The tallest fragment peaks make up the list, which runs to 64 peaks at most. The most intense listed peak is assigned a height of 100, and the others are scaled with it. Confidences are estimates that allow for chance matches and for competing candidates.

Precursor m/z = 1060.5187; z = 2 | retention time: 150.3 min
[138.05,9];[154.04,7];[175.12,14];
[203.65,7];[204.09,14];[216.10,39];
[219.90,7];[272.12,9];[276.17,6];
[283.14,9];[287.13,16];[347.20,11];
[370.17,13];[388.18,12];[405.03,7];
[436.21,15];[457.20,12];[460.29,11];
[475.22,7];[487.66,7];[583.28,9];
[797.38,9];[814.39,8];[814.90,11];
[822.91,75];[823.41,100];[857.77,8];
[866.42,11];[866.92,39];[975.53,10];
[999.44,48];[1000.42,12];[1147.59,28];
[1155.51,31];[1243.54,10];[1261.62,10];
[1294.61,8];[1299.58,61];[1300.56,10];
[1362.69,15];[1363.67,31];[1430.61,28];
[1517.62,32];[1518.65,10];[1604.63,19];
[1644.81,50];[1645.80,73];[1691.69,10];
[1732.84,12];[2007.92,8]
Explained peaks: 175.12: y1, 216.10: b2, 276.17: y2, 283.14: int PGQ, 287.13: b3, 347.20: y3, 370.17: b4-H2O, 388.18: b4, 457.20: b5-H2O, 460.29: y4, 475.22: b5, 814.39: y16-NH3++, 814.90: y16-NH3++ isotope, 822.91: y16++, 823.41: y16++ isotope, 866.42: y17++, 866.92: y17++ isotope, 975.53: y9, 1147.59: y11, 1261.62: y12, 1300.56: b14-H2O, 1362.69: y13, 1644.81: y16, 1645.80: y16 isotope
Matches:
  SQATSPGQTNGDSSLEVLATR with an M+1 precursor - 0.90
Mods: none | Molecular formula: C85H143N27O36 | Explained intensity: 58% | Bond coverage: 12 of 20 | Protein: PDZ and LIM domain protein 2 (PDLIM2, Q96JY6) | Location: 83-103 | Organism: Homo sapiens | Neutral mass: 2119.023 Da (M+1 peak) | Order not fixed by the main ion series: S1-Q2, P6-Q8, G11-D12, S13-V17

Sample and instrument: This one is from Homo sapiens. The sample: fraction: 10. The digestion used trypsin. The technique used to fragment the peptides was HCD.